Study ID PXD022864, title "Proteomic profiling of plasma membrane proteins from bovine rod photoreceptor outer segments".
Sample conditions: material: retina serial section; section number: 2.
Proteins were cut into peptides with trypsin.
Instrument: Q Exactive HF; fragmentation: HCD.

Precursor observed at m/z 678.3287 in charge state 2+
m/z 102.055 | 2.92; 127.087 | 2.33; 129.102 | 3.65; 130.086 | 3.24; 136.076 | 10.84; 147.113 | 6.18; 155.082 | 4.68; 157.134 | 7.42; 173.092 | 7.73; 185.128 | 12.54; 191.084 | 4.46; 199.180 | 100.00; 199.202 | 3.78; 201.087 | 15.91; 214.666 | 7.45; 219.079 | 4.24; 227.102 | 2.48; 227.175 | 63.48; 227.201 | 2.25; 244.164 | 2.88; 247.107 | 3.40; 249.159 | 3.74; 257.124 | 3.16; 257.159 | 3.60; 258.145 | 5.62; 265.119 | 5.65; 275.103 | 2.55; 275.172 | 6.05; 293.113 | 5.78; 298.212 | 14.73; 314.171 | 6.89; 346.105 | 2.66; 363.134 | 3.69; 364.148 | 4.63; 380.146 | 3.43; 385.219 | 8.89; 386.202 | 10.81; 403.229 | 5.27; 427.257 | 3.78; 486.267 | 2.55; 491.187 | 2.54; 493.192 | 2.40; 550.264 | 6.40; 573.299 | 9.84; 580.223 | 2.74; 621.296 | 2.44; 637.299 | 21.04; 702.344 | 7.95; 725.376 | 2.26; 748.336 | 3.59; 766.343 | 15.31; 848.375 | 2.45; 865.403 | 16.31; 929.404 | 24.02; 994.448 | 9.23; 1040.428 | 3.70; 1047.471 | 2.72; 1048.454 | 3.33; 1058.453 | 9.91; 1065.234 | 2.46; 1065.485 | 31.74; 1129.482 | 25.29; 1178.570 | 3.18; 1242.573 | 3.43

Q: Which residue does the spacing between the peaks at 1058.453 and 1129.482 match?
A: Between the peaks lies a gap of 71.029, matching alanine (A), for which the residue mass is 71.037.

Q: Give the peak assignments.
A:
147.11 → y1
275.17 → y2
403.23 → y3
550.26 → y4
637.30 → y5
766.34 → y6
929.40 → y7
1058.45 → y8
1129.48 → y9
1242.57 → y10
227.18 → b2
298.21 → b3
427.26 → b4
129.10 → y1-H2O
130.09 → y1-NH3
257.16 → y2-H2O
258.15 → y2-NH3
385.22 → y3-H2O
386.20 → y3-NH3
486.27 → y4-CH4SO
573.30 → y5-CH4SO
702.34 → y6-CH4SO
748.34 → y6-H2O
865.40 → y7-CH4SO
994.45 → y8-CH4SO
1040.43 → y8-H2O
1065.49 → y9-CH4SO
1178.57 → y10-CH4SO
199.18 → a2
157.13 → LA-CO internal
173.09 → AE-CO internal
185.13 → LA internal
201.09 → AE internal
257.12 → QQ internal
265.12 → EY-CO internal
275.10 → EY-H2O internal
293.11 → EY internal
314.17 → LAE internal
363.13 → SM(ox)Q internal
364.15 → AEY internal
380.15 → YES internal
493.19 → AEYE internal
102.06 → Imm-E
136.08 → Imm-Y

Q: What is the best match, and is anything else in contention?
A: {"ILAEYESM(ox)QQK": 0.99}